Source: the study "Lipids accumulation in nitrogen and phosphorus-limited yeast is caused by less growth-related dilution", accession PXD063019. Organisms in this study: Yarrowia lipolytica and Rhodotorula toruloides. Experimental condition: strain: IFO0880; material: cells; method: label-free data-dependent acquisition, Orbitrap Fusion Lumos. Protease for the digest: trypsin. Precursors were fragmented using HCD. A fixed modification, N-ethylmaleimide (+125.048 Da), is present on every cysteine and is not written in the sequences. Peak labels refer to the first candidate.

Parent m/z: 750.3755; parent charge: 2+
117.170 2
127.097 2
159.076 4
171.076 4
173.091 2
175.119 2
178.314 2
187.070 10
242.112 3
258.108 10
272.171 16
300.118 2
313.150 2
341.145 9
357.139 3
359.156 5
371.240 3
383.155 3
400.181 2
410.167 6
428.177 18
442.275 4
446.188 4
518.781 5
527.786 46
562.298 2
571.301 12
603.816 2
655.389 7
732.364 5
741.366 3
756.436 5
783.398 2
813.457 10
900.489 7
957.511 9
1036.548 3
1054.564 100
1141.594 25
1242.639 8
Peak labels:
a2: 159.076
internal AT: 173.091
y1: 175.119
b2: 187.070
internal SPG: 242.112
b3: 258.108
y2: 272.171
b4-H2O: 341.145
b4: 359.156
y3: 371.240
internal PGSGT: 400.181
b5-H2O: 428.177
y4: 442.275
b5: 446.188
y12-H2O++: 518.781
y12++: 527.786
y13-H2O++: 562.298
y13++: 571.301
y7: 655.389
parent-H2O++: 741.366
y8: 756.436
y9: 813.457
y10: 900.489
y11: 957.511
y12-H2O: 1036.548
y12: 1054.564
y13: 1141.594
y14: 1242.639
Possible peptides:
- DAATSPGSGTGGVAVPR	0.99
Elemental formula: C61H102N20O24 | Theoretical neutral mass: 1498.7376 Da | Share of listed intensity explained: 91% | Neutral mass: 1498.736 Da | Stretches of unproven order: D1-A2, G11-V13